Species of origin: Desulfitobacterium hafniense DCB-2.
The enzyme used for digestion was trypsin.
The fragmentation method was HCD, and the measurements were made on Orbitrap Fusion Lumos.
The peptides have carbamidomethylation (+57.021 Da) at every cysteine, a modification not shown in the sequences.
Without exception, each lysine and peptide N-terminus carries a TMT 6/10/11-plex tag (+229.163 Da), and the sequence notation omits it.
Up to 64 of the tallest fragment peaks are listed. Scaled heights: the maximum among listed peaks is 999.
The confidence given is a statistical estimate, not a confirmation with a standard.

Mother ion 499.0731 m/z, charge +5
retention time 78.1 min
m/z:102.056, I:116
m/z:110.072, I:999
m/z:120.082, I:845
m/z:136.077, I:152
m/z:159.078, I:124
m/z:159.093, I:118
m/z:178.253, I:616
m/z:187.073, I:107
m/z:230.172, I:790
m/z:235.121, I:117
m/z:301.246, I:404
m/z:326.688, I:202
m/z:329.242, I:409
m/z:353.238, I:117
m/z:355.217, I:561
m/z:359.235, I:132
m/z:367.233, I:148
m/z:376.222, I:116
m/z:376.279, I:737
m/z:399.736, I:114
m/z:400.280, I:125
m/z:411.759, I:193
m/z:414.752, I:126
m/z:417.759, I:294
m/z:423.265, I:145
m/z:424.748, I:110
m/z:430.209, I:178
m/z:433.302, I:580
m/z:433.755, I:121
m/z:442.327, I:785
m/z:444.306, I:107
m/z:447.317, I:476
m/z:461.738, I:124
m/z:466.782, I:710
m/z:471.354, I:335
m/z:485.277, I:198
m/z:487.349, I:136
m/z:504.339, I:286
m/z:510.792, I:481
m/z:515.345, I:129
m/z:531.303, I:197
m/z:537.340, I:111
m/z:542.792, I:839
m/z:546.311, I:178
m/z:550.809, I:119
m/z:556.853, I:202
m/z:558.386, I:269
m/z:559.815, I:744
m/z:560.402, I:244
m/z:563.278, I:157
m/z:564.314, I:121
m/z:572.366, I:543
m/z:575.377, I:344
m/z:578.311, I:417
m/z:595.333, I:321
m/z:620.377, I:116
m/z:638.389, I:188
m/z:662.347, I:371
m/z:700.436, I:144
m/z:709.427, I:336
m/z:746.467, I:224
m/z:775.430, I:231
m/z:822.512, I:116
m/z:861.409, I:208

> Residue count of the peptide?
18 residues.

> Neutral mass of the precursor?
Mass (neutral) 2490.329 Da, computed as (m/z − 1.00728) × 5.

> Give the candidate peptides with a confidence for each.
TLQHLM(+15.99)DAFAGESQANRK
Assignment confidence: confident

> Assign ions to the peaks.
y1 (376.279), y4(2+) (359.235), y5(2+) (423.265), y6(2+) (466.782), y7(2+) (531.303), y8(2+) (559.815), y9(2+) (595.333), b2 (444.306), b3 (572.366), b4 (709.427), b4(2+) (355.217), b5 (822.512), b5(2+) (411.759), b6(2+) (485.277), b7(2+) (542.792), b8(2+) (578.311), y4-17 (700.436), y5-17(2+) (414.752), y8-18(2+) (550.809), int. DA-28 (159.078), int. DA (187.073), imm. E (102.056), imm. H (110.072), imm. F (120.082), cleaved tag (230.172)

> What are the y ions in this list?
y1, y4, y5, y6, y7, y8 and y9.

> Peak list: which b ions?
b2, b3, b4, b5, b6, b7 and b8.

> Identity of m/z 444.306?
m/z 444.306 is labelled b2, which refers to the first 2 residues (TL), charge 1+.